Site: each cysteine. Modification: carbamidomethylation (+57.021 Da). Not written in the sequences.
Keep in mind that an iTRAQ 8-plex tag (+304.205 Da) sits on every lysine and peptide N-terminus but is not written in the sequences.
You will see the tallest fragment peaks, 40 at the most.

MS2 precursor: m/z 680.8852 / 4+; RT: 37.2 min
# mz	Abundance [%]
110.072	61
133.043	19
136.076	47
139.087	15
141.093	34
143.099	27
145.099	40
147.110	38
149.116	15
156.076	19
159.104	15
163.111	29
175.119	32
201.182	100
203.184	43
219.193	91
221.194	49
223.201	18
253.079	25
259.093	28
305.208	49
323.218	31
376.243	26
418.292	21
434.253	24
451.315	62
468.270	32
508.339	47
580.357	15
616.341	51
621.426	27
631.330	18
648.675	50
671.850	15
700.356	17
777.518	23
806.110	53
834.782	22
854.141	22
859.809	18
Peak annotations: 434.25 b1 | 451.32 y1 | 508.34 y2 | 621.43 y3 | 648.68 b11 3+ | 777.52 y5
Candidate sequences:
1. EGFQLMDRDKDGVIGK - 0.90
Modified residues: only the fixed ones
Chemical formula: C98[13C]21H198N31[15N]3O35S
Calculated monoisotopic mass: 2719.5095 Da
Error: +0.8 ppm
Share of listed intensity explained: 17%
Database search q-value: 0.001
Measured neutral mass: 2719.512 Da
Order not shown by the fragments: G2-D11, G12-V13

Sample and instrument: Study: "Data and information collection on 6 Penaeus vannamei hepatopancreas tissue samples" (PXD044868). Material from Penaeus vannamei was analysed. The sample: material: hepatopancreas; treatment: white spot syndrome virus infection; time: 12 h post infection. Enzyme used for proteolysis: trypsin. Acquired on Q Exactive HF.